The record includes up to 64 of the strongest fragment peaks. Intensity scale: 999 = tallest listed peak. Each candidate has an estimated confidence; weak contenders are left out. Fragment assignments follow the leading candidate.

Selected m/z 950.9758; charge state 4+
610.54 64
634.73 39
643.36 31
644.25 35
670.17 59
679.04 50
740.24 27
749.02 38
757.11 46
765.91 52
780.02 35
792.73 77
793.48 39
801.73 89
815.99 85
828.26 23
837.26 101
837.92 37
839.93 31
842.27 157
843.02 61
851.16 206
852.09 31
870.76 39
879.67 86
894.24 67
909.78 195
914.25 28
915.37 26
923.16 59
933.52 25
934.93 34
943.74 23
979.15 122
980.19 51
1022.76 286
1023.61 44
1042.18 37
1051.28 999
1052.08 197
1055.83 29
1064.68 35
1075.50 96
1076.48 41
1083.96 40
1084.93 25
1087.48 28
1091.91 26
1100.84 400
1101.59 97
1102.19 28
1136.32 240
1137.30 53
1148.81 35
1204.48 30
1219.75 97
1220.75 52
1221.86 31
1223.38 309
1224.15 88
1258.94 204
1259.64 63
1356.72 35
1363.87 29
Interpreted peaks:
979.15  y17(2+)
1022.76  y18(2+)
1051.28  y19(2+)
1100.84  y20(2+)
1136.32  y21(2+)
1223.38  y22(2+)
815.99  y22(3+)
1258.94  y23(2+)
1363.87  y25(2+)
909.78  y25(3+)
1075.50  b10
1356.72  b13
801.73  b15(2+)
851.16  b16(2+)
879.67  b17(2+)
1064.68  b21(2+)
1076.48  b10+i
Putative peptide: ALHFNTYGGNPLAC(+71.04)AVGSAVLDVIEEEKIQENAEK - 40%
Observed mass: 3799.874 Da

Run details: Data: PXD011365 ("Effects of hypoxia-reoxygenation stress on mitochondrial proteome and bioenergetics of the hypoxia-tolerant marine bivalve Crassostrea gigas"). Origin (species): Magallana gigas. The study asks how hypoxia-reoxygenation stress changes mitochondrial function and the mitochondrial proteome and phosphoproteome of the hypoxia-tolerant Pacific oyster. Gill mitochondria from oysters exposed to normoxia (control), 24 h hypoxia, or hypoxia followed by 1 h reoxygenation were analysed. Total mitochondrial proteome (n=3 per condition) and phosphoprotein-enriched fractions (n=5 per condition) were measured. Experimental condition: material: gill mitochondria; extract: phosphoprotein-enriched mitochondrial proteins. Digestion was done with trypsin. Fragment m/z values are accurate only to about 0.5.